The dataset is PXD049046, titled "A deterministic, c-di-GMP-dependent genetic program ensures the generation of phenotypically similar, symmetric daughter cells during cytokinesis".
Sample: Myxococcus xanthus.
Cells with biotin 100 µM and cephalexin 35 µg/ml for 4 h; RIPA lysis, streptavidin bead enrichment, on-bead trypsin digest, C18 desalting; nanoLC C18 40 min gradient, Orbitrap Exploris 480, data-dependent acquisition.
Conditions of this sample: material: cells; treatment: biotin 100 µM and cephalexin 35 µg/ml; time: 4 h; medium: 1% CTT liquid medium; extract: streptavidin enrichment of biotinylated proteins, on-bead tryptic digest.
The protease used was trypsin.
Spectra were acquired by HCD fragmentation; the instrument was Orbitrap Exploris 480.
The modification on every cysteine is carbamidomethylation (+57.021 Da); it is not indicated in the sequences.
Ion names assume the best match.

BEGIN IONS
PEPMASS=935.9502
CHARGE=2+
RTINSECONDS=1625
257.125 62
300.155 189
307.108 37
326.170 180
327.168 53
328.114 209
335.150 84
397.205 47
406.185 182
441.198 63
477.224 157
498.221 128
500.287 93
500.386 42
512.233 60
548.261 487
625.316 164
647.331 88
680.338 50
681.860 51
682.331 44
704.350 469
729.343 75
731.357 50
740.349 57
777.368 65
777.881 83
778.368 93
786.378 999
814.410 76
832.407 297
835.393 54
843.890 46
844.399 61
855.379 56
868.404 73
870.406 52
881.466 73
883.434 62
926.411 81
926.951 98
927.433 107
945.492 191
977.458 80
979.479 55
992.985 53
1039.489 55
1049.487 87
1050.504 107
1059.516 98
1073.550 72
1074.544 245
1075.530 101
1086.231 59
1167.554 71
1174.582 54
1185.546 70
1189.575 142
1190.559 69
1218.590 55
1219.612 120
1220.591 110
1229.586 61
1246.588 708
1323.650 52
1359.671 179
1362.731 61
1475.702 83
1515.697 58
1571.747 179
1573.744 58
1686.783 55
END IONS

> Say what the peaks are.
335.150 y(2) | 406.185 y(3) | 477.224 y(4) | 548.261 y(5) | 647.331 y(6) | 704.350 y(7) | 832.407 y(8) | 945.492 y(9) | 1074.544 y(10) | 1189.575 y(11) | 1246.588 y(12) | 1359.671 y(13) | 680.338 y(13)²⁺ | 1571.747 y(15) | 786.378 y(15)²⁺ | 1686.783 y(16) | 843.890 y(16)²⁺ | 300.155 b(3) | 397.205 b(4) | 512.233 b(5) | 625.316 b(6) | 682.331 b(7) | 926.411 b(9) | 1039.489 b(10) | 1167.554 b(11) | 1323.650 b(13) | 729.343 y(14)-NH3²⁺ | 777.368 y(15)-H2O²⁺ | 926.951 prec-H2O²⁺ | 927.433 prec-NH3²⁺ | 326.170 int LDP | 328.114 int DPD | 441.198 int LDPD | 498.221 int PDLGD | 844.399 y(16)²⁺ M+1

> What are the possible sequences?
ALDPDLGDELQGVAAACR
Assignment confidence: firm, 99%

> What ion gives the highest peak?
Ion y(15)²⁺ is the peak at m/z 786.378: the last 15 residues (PDLGDELQGVAAACR), charge 2+.